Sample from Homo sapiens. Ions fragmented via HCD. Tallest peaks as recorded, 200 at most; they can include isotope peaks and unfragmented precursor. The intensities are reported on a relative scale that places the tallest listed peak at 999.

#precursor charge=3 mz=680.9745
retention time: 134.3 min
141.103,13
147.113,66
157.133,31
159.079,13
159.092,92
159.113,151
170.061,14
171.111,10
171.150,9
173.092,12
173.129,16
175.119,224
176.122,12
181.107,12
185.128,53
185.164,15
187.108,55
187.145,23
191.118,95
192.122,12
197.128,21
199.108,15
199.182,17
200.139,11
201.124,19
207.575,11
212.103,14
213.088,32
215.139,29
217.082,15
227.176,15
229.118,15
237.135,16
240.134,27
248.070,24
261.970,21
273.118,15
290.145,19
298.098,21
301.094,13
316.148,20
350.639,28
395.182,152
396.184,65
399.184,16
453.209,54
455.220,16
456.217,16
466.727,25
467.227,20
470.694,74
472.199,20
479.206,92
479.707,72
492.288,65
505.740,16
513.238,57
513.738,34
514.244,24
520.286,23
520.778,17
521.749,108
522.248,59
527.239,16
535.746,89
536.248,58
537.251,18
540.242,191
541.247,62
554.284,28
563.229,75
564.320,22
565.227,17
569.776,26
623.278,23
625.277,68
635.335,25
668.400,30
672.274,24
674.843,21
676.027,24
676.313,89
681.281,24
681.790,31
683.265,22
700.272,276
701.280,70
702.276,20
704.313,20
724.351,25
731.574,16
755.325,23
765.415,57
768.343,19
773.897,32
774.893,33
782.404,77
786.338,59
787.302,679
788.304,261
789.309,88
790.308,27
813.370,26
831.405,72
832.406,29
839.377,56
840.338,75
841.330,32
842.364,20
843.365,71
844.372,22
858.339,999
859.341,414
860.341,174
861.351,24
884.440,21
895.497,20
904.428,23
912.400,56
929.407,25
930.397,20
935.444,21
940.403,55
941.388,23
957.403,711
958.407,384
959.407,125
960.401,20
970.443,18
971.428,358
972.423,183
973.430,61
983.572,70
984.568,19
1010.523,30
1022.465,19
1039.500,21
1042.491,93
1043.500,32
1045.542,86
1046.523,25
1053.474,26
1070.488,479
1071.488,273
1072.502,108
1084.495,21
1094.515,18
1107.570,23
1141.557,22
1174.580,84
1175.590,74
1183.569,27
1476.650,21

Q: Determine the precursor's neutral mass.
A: The value is 2039.902 Da, the product of (m/z − 1.00728) and 3.

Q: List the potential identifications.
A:
1. WAHPMYGNILASC[Carbamidomethyl]SYDR, 0.99

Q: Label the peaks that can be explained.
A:
157.133  internal-LA-CO
159.092  imm(W)
175.119  y1
176.122  y1 isotope
185.128  internal-LA
199.182  internal-IL-CO
227.176  internal-IL
248.070  internal-SC[Carbamidomethyl]
273.118  y2-NH3
290.145  y2
350.639  y5 2+
395.182  b3
396.184  b3 isotope
453.209  y3
470.694  b8-NH3 2+
479.206  b8 2+
479.707  b8 2+ isotope
527.239  b9-NH3 2+
535.746  b9 2+
536.248  b9 2+ isotope
540.242  y4
541.247  y4 isotope
563.229  internal-PMYGN
623.278  b5
676.313  internal-PMYGNI
700.272  y5
701.280  y5 isotope
786.338  b6
787.302  y6
788.304  y6 isotope
789.309  y6 2nd isotope
790.308  y6 3rd isotope
840.338  y7-H2O
843.365  b7
844.372  b7 isotope
858.339  y7
859.341  y7 isotope
860.341  y7 2nd isotope
861.351  y7 3rd isotope
929.407  a8
957.403  b8
958.407  b8 isotope
959.407  b8 2nd isotope
960.401  b8 3rd isotope
971.428  y8
972.423  y8 isotope
973.430  y8 2nd isotope
1042.491  a9
1043.500  a9 isotope
1070.488  b9
1071.488  b9 isotope
1183.569  b10

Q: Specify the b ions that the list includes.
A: b3, b5, b6, b7, b8, b9 and b10.

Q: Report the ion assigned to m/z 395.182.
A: The m/z 395.182 peak is b3, meaning the first 3 residues (WAH), charge 1+.